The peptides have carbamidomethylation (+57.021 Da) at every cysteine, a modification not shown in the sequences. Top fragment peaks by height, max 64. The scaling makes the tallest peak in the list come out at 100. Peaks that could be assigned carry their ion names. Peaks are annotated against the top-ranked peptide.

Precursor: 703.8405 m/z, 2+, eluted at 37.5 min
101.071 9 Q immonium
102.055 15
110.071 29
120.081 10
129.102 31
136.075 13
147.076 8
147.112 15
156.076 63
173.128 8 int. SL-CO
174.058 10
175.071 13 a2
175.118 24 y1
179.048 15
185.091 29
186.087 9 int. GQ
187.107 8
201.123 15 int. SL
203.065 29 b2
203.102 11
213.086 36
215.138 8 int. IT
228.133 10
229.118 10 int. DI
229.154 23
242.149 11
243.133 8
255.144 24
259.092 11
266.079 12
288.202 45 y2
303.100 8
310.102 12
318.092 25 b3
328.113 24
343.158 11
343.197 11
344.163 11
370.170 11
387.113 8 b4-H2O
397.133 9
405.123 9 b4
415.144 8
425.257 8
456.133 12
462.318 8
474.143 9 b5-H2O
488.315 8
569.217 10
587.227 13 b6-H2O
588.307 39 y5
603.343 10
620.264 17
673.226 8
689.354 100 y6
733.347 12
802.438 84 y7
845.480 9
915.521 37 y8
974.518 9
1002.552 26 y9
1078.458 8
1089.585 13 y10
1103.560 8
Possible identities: {"SDDSSLITGQDIR": "99%"}
PTMs: none
Theoretical neutral mass: 1405.6685 Da
Mass error: -1.5 ppm
Bonds covered: 9 of 12
Protein match: Dehydrogenase/reductase SDR family member 6 (LOC116290964, A0A6P8HG57)
Termini: one end was not made by the enzyme

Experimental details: Sample organism: Actinia fragacea. The sample: extract: SDT buffer protein extract, trypsin digest. Enzymatic digestion was performed using trypsin. Instrument used: Q Exactive HF.